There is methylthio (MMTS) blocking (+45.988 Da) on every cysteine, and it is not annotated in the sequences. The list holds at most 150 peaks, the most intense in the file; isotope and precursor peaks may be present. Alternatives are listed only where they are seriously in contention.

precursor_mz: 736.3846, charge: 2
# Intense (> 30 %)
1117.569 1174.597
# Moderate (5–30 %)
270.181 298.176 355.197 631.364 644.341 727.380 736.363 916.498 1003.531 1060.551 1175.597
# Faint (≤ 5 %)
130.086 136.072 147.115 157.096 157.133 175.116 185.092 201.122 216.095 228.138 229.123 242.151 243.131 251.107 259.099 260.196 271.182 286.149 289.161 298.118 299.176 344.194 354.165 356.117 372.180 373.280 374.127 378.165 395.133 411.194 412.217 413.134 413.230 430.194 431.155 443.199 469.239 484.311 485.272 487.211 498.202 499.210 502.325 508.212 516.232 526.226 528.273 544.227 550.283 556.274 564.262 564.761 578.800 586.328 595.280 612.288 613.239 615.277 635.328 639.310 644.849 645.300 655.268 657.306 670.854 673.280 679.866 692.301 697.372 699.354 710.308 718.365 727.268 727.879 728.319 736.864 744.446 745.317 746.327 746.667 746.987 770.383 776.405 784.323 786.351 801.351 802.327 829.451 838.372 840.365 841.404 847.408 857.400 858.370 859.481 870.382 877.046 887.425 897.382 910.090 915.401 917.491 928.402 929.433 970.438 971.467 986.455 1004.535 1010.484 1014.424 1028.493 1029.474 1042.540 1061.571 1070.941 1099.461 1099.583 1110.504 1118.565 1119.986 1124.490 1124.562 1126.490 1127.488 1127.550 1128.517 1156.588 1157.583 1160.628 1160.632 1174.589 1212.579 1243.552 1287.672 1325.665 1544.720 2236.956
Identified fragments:
130.086	y1-NH3
147.115	y1
157.096	a2
185.092	b2
228.138	int(IGG)
242.151	int(AIG)
243.131	int(IE)
259.099	int(GGGS)
260.196	y2
270.181	a3
271.182	a3 isotope
298.176	b3
299.176	int(AIGG)
354.165	int(IEE-H2O)
355.197	b4
372.180	int(IEE)
373.280	y3
412.217	b5
469.239	b6
484.311	y4-H2O
502.325	y4
528.273	a7
550.283	y11-H2O 2+
556.274	b7
578.800	y12-H2O 2+
595.280	b8-H2O
631.364	y5
635.328	y13-H2O 2+
644.341	y13 2+
644.849	y13 2+ isotope
670.854	y14-H2O 2+
679.866	y14 2+
710.308	b9-H2O
727.380	precursor-H2O 2+
727.879	precursor-H2O 2+ isotope
728.319	b9
744.446	y6
841.404	b10
859.481	y7
916.498	y8
917.491	y8 isotope
970.438	b11
1003.531	y9
1004.535	y9 isotope
1042.540	y10-H2O
1060.551	y10
1061.571	y10 isotope
1117.569	y11
1118.565	y11 isotope
1156.588	y12-H2O
1157.583	y12-H2O isotope
1174.597	y12
1175.597	y12 isotope
1212.579	b13
1287.672	y13
1325.665	b14
Best hit: [Acetyl]-AAIGGGSGDIEELLK
Conf.: 99%
Lower-ranked matches: nothing close
Mods: acetylation on the N-terminus; Calculated monoisotopic mass: 1470.7566 Da; Error: -1.3 ppm; Explained intensity: 79%; Bond coverage: 14 of 14; Organism: Trypanosoma brucei

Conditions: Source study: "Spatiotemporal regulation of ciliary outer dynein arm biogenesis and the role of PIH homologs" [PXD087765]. The biological source of the sample is Trypanosoma brucei. Conditions of this sample: genotype: PIH1D1 RNAi knockdown. The proteins were cleaved with trypsin. These spectra were measured on TripleTOF 5600.